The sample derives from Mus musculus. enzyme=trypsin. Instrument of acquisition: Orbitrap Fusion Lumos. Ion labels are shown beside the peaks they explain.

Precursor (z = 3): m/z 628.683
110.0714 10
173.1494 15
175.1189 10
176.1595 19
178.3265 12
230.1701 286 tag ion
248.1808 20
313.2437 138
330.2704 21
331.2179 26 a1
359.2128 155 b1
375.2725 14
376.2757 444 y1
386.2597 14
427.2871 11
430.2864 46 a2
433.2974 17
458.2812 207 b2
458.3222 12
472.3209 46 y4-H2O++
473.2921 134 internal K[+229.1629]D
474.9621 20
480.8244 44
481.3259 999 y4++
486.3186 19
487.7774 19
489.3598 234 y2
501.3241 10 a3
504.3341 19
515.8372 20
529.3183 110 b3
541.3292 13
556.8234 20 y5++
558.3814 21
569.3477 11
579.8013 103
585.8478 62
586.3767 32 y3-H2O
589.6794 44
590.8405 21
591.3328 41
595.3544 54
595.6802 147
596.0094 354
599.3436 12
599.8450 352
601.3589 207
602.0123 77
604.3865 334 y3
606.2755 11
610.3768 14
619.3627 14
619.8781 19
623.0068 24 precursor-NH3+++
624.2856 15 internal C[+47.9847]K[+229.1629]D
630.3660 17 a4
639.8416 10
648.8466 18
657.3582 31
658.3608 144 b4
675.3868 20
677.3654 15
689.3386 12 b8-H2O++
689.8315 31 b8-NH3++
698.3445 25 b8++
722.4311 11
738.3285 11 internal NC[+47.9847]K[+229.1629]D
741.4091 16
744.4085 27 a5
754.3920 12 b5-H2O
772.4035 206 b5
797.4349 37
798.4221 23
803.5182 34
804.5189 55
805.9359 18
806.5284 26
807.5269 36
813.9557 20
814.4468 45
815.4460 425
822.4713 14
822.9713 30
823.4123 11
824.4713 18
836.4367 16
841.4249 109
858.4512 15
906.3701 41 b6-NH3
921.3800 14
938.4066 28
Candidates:
- [+229.1629]-EVAENC[+47.9847]K[+229.1629]DIK[+229.1629] [90%]
PTMs: a TMT 6/10/11-plex tag on the N-terminus, trioxidation on C6, a TMT 6/10/11-plex tag on K7 and a TMT 6/10/11-plex tag on K10
Molecular formula: C71[13C]12H141N16[15N]3O27S
Calculated monoisotopic mass: 1883.0279 Da
Share of listed intensity explained: 54%
Cleavages seen: 9 of 9
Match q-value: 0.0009
Protein: Isocitrate dehydrogenase [NAD] subunit alpha, mitochondrial (Idh3a, Q9D6R2)
Protein positions: 217-226